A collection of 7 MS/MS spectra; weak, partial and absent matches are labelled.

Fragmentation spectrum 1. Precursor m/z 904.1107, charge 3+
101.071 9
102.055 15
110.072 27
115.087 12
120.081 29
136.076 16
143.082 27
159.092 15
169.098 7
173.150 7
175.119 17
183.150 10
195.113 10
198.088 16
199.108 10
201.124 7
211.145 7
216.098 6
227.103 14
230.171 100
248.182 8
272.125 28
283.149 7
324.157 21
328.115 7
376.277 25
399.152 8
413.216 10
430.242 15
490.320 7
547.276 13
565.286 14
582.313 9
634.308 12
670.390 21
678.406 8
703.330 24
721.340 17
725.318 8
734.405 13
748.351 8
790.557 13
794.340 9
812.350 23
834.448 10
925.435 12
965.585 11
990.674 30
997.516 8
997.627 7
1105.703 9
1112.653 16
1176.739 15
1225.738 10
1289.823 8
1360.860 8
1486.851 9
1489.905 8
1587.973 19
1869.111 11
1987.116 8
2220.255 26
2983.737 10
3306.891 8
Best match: AAEVWMDEYK(tmt)NFYYAAVPSAR 90%
Formula: C123[13C]4H181N28[15N]O35S
Error: +0.1 ppm
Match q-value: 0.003
Assignments: E immonium at 102.055; a2 at 115.087; F immonium at 120.081; Y immonium at 136.076; b2 at 143.082; W immonium at 159.092; y1 at 175.119; cleaved tag at 230.171; b3 at 272.125; y4-NH3 at 413.216; y4 at 430.242; y8 at 834.448; y9 at 997.516

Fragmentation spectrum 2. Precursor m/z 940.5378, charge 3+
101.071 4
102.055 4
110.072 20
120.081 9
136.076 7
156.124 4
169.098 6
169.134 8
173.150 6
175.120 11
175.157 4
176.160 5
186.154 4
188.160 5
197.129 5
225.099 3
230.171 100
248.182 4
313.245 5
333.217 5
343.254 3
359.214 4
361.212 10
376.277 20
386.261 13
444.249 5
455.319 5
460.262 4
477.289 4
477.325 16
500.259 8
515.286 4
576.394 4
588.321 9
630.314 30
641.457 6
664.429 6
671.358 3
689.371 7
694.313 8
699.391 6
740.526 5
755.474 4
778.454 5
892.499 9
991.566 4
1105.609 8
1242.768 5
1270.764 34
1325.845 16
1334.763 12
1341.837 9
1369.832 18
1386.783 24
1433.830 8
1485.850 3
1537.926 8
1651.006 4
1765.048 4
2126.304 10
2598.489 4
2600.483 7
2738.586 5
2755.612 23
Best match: (tmt)-MM(ox)AN(deam)GILK(tmt)VPAINVNDSVTK(tmt) 90%; or (tmt)-M(ox)MAN(deam)GILK(tmt)VPAINVNDSVTK(tmt) 5%
The doubt is over which residue is modified.
Formula: C115[13C]12H218N27[15N]3O36S2
Error: +0.4 ppm
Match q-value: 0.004
Assignments (top candidate): cleaved tag at 230.171; a1 at 333.217; b1 at 361.212; y1 at 376.277; b2-CH4SO at 444.249; y2 at 477.325; b3-CH4SO at 515.286; y3 at 576.394; b4-CH4SO at 630.314; internal-GILK(tmt) at 641.457; b4 at 694.313; y5 at 778.454; y6 at 892.499; y7 at 991.566; y8 at 1105.609; b8-CH4SO at 1270.764; b8 at 1334.763; b9-CH4SO at 1369.832; y11 at 1386.783; b9 at 1433.830; y12 at 1485.850; b11-CH4SO at 1537.926; b12-CH4SO at 1651.006; b13-CH4SO at 1765.048; y16 at 2126.304

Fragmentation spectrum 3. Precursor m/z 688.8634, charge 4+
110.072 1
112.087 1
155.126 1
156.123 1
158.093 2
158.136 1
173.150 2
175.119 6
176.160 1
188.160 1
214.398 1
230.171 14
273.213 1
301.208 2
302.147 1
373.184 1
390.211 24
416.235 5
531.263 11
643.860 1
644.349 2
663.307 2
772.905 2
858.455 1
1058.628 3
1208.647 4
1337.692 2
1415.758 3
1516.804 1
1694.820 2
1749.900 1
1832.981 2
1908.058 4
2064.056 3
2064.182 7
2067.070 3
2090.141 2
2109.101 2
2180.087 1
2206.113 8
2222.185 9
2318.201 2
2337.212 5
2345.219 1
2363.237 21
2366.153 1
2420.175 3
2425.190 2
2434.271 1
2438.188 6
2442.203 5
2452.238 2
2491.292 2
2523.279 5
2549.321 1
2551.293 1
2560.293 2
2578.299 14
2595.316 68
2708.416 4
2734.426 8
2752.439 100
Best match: (tmt)-ADDLGK(tmt)GGNEESTK(tmt)TGN(deam)AGSR 98%
Formula: C104[13C]12H193N30[15N]3O43
Error: +0.0 ppm
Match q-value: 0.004
Assignments: R-NH3 immonium at 112.087; y1-NH3 at 158.093; y1 at 175.119; cleaved tag at 230.171; a1 at 273.213; b1 at 301.208; y3-NH3 at 302.147; y4-NH3 at 373.184; y4 at 390.211; b2 at 416.235; b3 at 531.263; b9(2+) at 643.860; b4 at 644.349; y7 at 663.307; b11(2+) at 772.905; b6 at 1058.628; y10 at 1208.647; y11 at 1337.692; b10 at 1415.758; y15 at 1694.820; b14 at 2090.141; y17 at 2109.101; y18 at 2222.185; y19 at 2337.212; b17-H2O at 2345.219; b17 at 2363.237; b18 at 2434.271; y20 at 2452.238; b19 at 2491.292; precursor at 2752.439

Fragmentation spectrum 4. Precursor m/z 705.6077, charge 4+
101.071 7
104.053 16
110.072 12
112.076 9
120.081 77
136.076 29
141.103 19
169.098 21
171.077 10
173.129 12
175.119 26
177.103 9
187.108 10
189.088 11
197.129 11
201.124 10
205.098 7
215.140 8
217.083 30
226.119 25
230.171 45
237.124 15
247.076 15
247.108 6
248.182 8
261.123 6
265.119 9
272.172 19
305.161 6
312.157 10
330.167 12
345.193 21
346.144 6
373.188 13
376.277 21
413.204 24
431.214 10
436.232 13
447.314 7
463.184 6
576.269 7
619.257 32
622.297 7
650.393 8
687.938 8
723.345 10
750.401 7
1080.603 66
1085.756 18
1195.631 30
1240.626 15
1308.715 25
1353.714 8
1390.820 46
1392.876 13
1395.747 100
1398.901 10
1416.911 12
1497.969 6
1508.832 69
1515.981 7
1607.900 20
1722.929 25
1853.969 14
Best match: TDITYPAGFMDVISIDK(tmt)TGENFR 99%
Formula: C123[13C]4H196N29[15N]O40S
Error: -1.2 ppm
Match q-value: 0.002
Assignments: M immonium at 104.053; F immonium at 120.081; Y immonium at 136.076; internal-PA-CO at 141.103; internal-PA at 169.098; internal-IS-CO at 173.129; y1 at 175.119; internal-GF-CO at 177.103; a2 at 189.088; internal-IT-H2O at 197.129; internal-IS at 201.124; internal-GF at 205.098; internal-IT at 215.140; b2 at 217.083; internal-PAG at 226.119; cleaved tag at 230.171; internal-TY-CO at 237.124; internal-MD at 247.076; internal-TY-H2O at 247.108; internal-YP at 261.123; internal-TY at 265.119; y2-NH3 at 305.161; b3-H2O at 312.157; b3 at 330.167; internal-MDV at 346.144; internal-PAGF at 373.188; b4-H2O at 413.204; b4 at 431.214; y3 at 436.232; b5-H2O at 576.269; internal-PAGFMD at 619.257; y5 at 622.297; y6 at 723.345; y7 at 1080.603; y8 at 1195.631; b21-H2O(2+) at 1240.626; y9 at 1308.715; y10 at 1395.747; y11 at 1508.832; y12 at 1607.900; y13 at 1722.929; y14 at 1853.969

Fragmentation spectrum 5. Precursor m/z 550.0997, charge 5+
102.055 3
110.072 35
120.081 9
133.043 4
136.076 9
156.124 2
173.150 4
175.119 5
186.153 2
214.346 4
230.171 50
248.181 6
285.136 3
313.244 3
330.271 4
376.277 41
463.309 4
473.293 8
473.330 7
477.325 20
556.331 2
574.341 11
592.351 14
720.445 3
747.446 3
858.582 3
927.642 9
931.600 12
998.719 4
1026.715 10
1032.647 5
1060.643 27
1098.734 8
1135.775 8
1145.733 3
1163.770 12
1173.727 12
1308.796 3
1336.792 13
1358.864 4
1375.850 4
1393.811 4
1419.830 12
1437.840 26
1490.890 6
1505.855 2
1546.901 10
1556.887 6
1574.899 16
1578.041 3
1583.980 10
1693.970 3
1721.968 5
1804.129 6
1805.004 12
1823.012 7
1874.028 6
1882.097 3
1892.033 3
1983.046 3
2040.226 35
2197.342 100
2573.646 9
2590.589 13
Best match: K(tmt)DTK(tmt)EIYTHFTC(cam)ATDTK(tmt) 80%; or (tmt)-KDTK(tmt)EIYTHFTC(cam)ATDTK(tmt) 15%
The doubt is over which residue is modified.
Assignments (top candidate): E immonium at 102.055; H immonium at 110.072; F immonium at 120.081; C(cam) immonium at 133.043; Y immonium at 136.076; cleaved tag at 230.171; internal-HF at 285.136; a1 at 330.271; y1 at 376.277; b2 at 473.293; y2 at 477.325; b3-H2O at 556.331; b3 at 574.341; y3 at 592.351; b4 at 931.600; a5 at 1032.647; b5 at 1060.643; a6 at 1145.733; b6 at 1173.727; a7 at 1308.796; b7 at 1336.792; b8-H2O at 1419.830; b8 at 1437.840; a9 at 1546.901; b9-H2O at 1556.887; b9 at 1574.899; a10 at 1693.970; b10 at 1721.968; b11-H2O at 1805.004; b11 at 1823.012; b12 at 1983.046

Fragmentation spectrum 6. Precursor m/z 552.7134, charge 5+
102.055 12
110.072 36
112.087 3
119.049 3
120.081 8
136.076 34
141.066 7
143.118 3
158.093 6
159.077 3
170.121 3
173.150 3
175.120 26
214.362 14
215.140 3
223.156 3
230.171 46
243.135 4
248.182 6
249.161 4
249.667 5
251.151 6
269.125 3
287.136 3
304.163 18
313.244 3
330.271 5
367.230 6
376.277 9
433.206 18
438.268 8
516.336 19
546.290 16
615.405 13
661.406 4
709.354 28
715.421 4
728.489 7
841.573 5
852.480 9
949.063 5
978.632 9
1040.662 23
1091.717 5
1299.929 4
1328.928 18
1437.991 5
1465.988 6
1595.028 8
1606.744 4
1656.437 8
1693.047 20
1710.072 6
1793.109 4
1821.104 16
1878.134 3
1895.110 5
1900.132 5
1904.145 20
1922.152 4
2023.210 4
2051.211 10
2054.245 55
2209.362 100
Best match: GTK(tmt)VILHLK(tmt)EDQTEYLEER 99%
Formula: C117[13C]8H205N29[15N]2O38
Error: +1.3 ppm
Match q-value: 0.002
Assignments: E immonium at 102.055; H immonium at 110.072; R-NH3 immonium at 112.087; Y immonium at 136.076; b2-H2O at 141.066; y1-NH3 at 158.093; b2 at 159.077; y1 at 175.120; internal-LE-CO at 215.140; internal-LH-CO at 223.156; cleaved tag at 230.171; internal-LE at 243.135; b3-H2O(2+) at 249.667; internal-LH at 251.151; y2-NH3 at 287.136; y2 at 304.163; y3 at 433.206; b3 at 516.336; y4 at 546.290; b4 at 615.405; y5 at 709.354; internal-LK(tmt)ED at 715.421; b5 at 728.489; b6 at 841.573; b7 at 978.632; b8 at 1091.717; b11 at 1693.047; a12 at 1793.109; b12 at 1821.104; b13-H2O at 1904.145; b13 at 1922.152; a14 at 2023.210; b14 at 2051.211

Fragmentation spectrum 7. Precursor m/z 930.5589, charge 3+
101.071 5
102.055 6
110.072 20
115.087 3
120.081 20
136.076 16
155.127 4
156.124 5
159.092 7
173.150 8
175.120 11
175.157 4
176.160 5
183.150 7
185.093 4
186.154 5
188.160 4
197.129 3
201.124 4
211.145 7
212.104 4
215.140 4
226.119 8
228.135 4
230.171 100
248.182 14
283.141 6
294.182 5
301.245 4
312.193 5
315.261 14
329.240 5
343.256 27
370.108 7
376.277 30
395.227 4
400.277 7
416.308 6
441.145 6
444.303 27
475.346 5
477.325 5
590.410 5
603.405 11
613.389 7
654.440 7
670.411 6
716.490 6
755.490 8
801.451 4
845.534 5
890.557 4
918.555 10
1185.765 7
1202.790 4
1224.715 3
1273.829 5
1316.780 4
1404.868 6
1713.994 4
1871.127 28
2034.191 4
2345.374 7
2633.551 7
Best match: (tmt)-LTPITYPQGLAMAK(tmt)EIGAVK(tmt) isolated at M+1 99%
Formula: C120[13C]12H221N26[15N]3O33S
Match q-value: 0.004
Assignments: Q immonium at 101.071; E immonium at 102.055; Y immonium at 136.076; internal-GAV at 228.135; cleaved tag at 230.171; internal-PQG at 283.141; internal-TPI-H2O at 294.182; internal-TPI at 312.193; a1 at 315.261; b1 at 343.256; y1 at 376.277; a2 at 416.308; b2 at 444.303; y2 at 475.346; y4 at 603.405; b4 at 654.440; y5 at 716.490; b5 at 755.490; y6 at 845.534; a6 at 890.557; b6 at 918.555; y7-NH3 at 1185.765; y7 at 1202.790; y8 at 1273.829; y9 at 1404.868; y14 at 1871.127; y15 at 2034.191; y18 at 2345.374

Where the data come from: The origin of the sample is Homo sapiens. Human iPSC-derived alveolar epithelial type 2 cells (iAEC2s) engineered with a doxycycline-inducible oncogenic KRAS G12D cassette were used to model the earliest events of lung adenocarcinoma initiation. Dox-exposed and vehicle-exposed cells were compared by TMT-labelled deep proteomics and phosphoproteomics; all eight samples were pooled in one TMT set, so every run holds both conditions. Protease used: trypsin. Mass spectrometer used: Q Exactive HF-X. The software merged each recognised isotope cluster into one peak at charge 1.